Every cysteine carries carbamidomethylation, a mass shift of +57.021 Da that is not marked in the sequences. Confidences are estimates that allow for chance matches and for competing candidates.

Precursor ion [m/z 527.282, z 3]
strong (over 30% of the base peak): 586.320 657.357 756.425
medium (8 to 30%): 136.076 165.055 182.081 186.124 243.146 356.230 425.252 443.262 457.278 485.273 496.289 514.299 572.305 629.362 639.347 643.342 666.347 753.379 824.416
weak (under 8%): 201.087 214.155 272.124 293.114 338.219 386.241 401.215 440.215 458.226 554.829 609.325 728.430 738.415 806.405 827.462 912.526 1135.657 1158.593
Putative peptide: KASVAEAVASGGKIEY (high, 99%)
Mods: none
Molecular formula: C69H114N18O24
Calculated mass: 1578.8253 Da
Explained intensity: 72%
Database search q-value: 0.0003
Source protein: Putative aldehyde dehydrogenase family 7 member A1 homolog (alh-9, P46562)
Organism: Caenorhabditis elegans
Measured neutral mass: 1578.824 Da
Assigned peaks:
immonium Y	136.076
y1+	182.081
internal-GK	186.124
internal-AE	201.087
internal-GGK	243.146
internal-AEA	272.124
y2-H2O+	293.114
internal-GGKI	356.230
b4+	386.241
b5+	457.278
b6+	586.320
y5+	609.325
a7+	629.362
b7-H2O+	639.347
b7+	657.357
y6+	666.347
a8+	728.430
b8-H2O+	738.415
y7+	753.379
b8+	756.425
y8-H2O+	806.405
y8+	824.416
b9+	827.462

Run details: Organism(s): Caenorhabditis elegans. The sample: strain: syp-4::ha(ie29); gfp::cosa-1(meIs8); genotype: HA-tagged SYP-4, GFP-tagged COSA-1; material: meiotic nuclei from germline; time: young adult (48 hours after L1); medium: peptone-enriched nematode growth medium with E. coli OP50; treatment: bait: anti-HA antibody (SYP-4::HA); extract: anti-HA immunoprecipitation, in-gel digestion. Proteolysis was carried out with chymotrypsin.